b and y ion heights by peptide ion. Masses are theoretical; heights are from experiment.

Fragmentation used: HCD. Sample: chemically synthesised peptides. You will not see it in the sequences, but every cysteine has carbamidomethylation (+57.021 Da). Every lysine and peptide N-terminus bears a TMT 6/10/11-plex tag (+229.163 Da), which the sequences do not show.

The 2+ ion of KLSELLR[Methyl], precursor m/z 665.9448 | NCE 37
```
(189.135, 1000) "y1"
(302.219, 30) "y2"
(415.303, 260) "y3"
(458.797, 410) "b4(2+)"
(515.339, 570) "b5(2+)"
(544.345, 20) "y4"
(571.881, 410) "b6(2+)"
(587.428, 160) "b1"
(631.377, 60) "y5"
(700.512, 60) "b2"
(744.461, 110) "y6"
(787.544, 40) "b3"
(916.587, 260) "b4"
(1029.671, 220) "b5"
(1142.755, 210) "b6"
```

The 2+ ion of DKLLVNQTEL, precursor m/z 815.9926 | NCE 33
```
(345.197, 200) "b1"
(362.192, 40) "y3"
(514.349, 400) "b5(2+)"
(571.371, 480) "b6(2+)"
(635.400, 1000) "b7(2+)"
(685.924, 760) "b8(2+)"
(702.455, 80) "b2"
(750.445, 960) "b9(2+)"
(928.623, 200) "b4"
(1027.692, 240) "b5"
(1141.734, 120) "b6"
(1269.793, 80) "b7"
(1286.788, 40) "y9"
```

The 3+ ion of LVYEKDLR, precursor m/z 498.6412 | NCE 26
```
(175.119, 20) "y1"
(288.203, 510) "y2"
(603.860, 1000) "b6(2+)"
(660.402, 30) "b7(2+)"
```